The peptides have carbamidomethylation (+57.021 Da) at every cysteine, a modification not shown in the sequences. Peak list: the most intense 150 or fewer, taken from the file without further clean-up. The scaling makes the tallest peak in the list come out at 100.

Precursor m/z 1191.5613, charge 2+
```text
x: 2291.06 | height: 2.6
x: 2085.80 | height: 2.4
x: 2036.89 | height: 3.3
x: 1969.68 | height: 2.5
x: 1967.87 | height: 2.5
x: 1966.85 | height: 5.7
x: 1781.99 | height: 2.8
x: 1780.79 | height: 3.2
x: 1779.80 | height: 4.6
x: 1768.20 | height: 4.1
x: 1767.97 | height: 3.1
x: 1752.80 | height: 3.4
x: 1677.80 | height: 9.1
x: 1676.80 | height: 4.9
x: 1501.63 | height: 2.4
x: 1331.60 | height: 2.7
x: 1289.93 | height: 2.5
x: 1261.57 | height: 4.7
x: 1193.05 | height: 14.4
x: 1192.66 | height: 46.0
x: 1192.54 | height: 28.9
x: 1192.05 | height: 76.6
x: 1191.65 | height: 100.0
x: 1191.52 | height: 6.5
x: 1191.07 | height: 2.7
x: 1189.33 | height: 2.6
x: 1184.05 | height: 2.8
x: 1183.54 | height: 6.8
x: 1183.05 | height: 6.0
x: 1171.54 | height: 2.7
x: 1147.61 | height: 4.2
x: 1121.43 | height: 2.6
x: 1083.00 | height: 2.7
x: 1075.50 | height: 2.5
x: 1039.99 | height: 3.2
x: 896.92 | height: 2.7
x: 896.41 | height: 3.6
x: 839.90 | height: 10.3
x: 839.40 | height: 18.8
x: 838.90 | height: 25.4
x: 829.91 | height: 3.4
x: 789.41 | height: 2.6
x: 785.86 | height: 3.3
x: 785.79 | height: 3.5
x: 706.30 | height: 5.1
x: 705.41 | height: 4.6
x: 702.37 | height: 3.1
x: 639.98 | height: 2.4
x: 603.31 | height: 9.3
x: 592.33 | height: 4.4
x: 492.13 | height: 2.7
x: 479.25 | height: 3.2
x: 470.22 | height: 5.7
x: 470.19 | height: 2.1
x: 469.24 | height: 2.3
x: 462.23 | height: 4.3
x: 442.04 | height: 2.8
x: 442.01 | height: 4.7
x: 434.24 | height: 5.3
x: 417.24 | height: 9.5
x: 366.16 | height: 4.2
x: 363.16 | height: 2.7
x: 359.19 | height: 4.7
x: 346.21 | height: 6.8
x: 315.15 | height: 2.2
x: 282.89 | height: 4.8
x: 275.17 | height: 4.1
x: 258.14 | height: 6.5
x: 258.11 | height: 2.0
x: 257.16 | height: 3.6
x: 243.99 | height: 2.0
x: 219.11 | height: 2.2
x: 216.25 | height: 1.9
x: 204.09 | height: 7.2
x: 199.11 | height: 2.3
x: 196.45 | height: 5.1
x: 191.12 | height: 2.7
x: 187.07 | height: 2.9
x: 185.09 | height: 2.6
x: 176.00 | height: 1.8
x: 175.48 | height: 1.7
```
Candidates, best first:
1. AFSGVEDPMTRECLSVGEAAQK: confident, 99%
Formula: C99H160N28O36S2; Calculated mass: 2381.0991 Da; Precursor mass error: +3.7 ppm; Bond coverage: 11 of 21; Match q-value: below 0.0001; From protein: Envoplakin a (evpla, A0A671YGU6); Species: Sparus aurata; Order not fixed by the main ion series: A1-F2, S3-G4, P8-L14, G17-E18, Q21-K22
Ion assignments:
m/z 187.07: int GE
m/z 191.12: a2+
m/z 219.11: b2+
m/z 257.16: y2-H2O+
m/z 258.11: int GEA
m/z 258.14: y2-NH3+
m/z 275.17: y2+
m/z 346.21: y3+
m/z 363.16: b4+
m/z 417.24: y4+
m/z 434.24: a5+
m/z 462.23: b5+
m/z 603.31: y6+
m/z 702.37: y7+
m/z 706.30: b7+
m/z 789.41: y8+
m/z 829.91: y15-H2O++
m/z 838.90: y15++
m/z 839.40: y15++ isotope
m/z 839.90: y15++ 2nd isotope
m/z 896.41: y16++
m/z 896.92: y16++ isotope
m/z 1183.05: parent-NH3++
m/z 1183.54: parent-NH3++ isotope
m/z 1184.05: parent-NH3++ 2nd isotope
m/z 1676.80: y15+
m/z 1677.80: y15+ isotope
m/z 1779.80: b16+
m/z 1780.79: b16+ isotope
m/z 2036.89: b19+

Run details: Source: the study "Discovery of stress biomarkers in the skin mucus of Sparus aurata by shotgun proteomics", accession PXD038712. The sample material stems from Sparus aurata. The sample: material: skin mucus; treatment: hypoxia. Digestion of the proteins employed trypsin. Instrument = Q Exactive.